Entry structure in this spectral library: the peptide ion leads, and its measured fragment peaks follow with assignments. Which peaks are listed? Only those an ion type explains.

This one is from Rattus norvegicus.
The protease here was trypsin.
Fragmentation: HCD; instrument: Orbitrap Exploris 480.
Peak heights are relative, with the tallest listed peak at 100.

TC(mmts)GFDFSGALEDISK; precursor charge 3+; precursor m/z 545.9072
120.0809	100	imm. F
129.0661	7	GA internal
129.1022	13	y1-H2O
130.0865	8	y1-NH3
145.0613	6	SG internal
147.1126	14	y1
157.1338	11	AL-CO internal
177.1022	12	GF-CO internal
185.1287	4	AL internal
201.1238	11	IS internal
205.0977	9	GF internal
215.1387	6	LE-CO internal
216.0985	5	SGA internal
216.1355	7	y2-H2O
217.0978	7	FS-H2O internal
223.0569	33	a2
234.1452	34	y2
235.1081	8	FS internal
242.1504	5	GAL internal
243.1331	5	LE internal
245.0772	5	ED internal
251.0515	15	b2
263.1038	6	FD internal
308.0734	7	b3
320.1248	16	GFD internal
347.2285	17	y3
352.6951	17	y6^2
358.1614	18	LED internal
445.1904	4	EDIS internal
462.2560	29	y4
469.1173	10	C(mmts)GFD internal
552.1537	9	b5-H2O
570.1684	29	b5
573.2912	13	y5-H2O
591.2982	70	y5
704.3823	61	y6
775.4207	16	y7
832.4392	46	y8
843.2843	8	b8-H2O
861.2953	6	b8
919.4771	19	y9
Certainty: 99%

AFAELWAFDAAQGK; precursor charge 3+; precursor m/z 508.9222
120.0809	100	imm. F
129.1026	7	y1-H2O
130.0864	3	y1-NH3
147.1136	4	y1
159.0767	3	DA-CO internal
159.0916	28	imm. W
173.0926	4	AE-CO internal
187.0696	2	DA internal
191.1180	32	a2
200.1039	3	AQ internal
201.0870	9	AE internal
204.1344	10	y2
219.1126	15	b2
235.1079	4	FD-CO internal
258.1097	2	DAA internal
263.1038	8	FD internal
271.1384	2	AAQ internal
272.1756	4	LW-CO internal
290.1506	5	b3
300.1711	3	LW internal
315.1662	8	y3-NH3
332.1936	10	y3
334.1391	6	AFD internal
348.1570	5	FAE internal
368.6854	3	y7^2
371.2097	3	LWA internal
403.2308	14	y4
405.1793	3	AFDA internal
419.1908	8	b4
461.2408	2	FAEL internal
474.2676	21	y5
500.2533	4	AELW internal
571.2832	6	y6-H2O
572.2726	2	y6-NH3
589.2946	39	y6
718.3558	9	b6
736.3627	23	y7
789.3942	7	b7
807.3988	18	y8
993.4857	5	y9
Certainty: 99%

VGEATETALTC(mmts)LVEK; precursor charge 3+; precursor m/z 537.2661
129.1024	26	a2
130.0867	10	y1-NH3
147.1129	29	y1
157.0976	17	b2
258.1093	15	GEA internal
258.1455	14	a3
276.1560	23	y2
286.1407	9	b3
357.1772	11	b4
364.1349	21	LTC(mmts) internal
375.2241	21	y3
440.2136	13	b5-H2O
488.3079	12	y4
637.3099	53	y5
670.3024	15	b7-H2O
738.3513	100	y6
741.3366	21	b8-H2O
759.3500	18	b8
851.4344	47	y7
Certainty: 99%

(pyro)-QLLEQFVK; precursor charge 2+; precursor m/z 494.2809
120.0809	11	imm. F
129.1024	13	y1-H2O
130.0862	31	y1-NH3
147.1128	72	y1
197.1283	51	a2
199.1807	2	LL-CO internal
215.1390	15	LE-CO internal
219.1497	6	FV-CO internal
225.1228	14	b2
227.1764	2	LL internal
228.1713	3	y2-H2O
240.0980	10	EQ-H2O internal
243.1338	29	LE internal
246.1812	26	y2
247.1447	3	FV internal
248.1406	4	QF-CO internal
258.1074	17	EQ internal
276.1338	8	QF internal
310.2128	8	a3
338.2071	23	b3
371.1926	11	LEQ internal
373.2141	5	y6-H2O^2
375.2020	7	QFV internal
382.2210	11	y6^2
387.1667	12	EQF-H2O internal
393.2492	27	y3
405.1759	10	EQF internal
467.2486	10	b4
484.2772	3	LLEQ internal
503.2975	15	y4-H2O
504.2837	28	y4-NH3
518.2633	4	LEQF internal
521.3077	49	y4
577.3013	2	b5-H2O
595.3091	6	b5
632.3396	31	y5-H2O
650.3503	100	y5
742.3763	8	b6
763.4337	32	y6
Certainty: 99%

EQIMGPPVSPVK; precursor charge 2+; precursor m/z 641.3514
129.1023	8	y1-H2O
130.0862	5	y1-NH3
147.1127	14	y1
169.1334	6	PV-CO internal
197.1285	5	PV internal
240.0978	41	b2-H2O
241.0787	9	b2-NH3
258.1084	60	b2
294.1823	7	PPV internal
343.2351	16	y3
353.1815	38	b3-H2O
362.2237	9	y7^2
371.1935	19	b3
381.2120	4	PPVS internal
430.2655	14	y4
484.2214	4	b4-H2O
626.3891	12	y6
723.4393	56	y7
753.3659	4	b7
780.4603	100	y8
911.5018	73	y9
1024.5869	38	y10
Certainty: 99%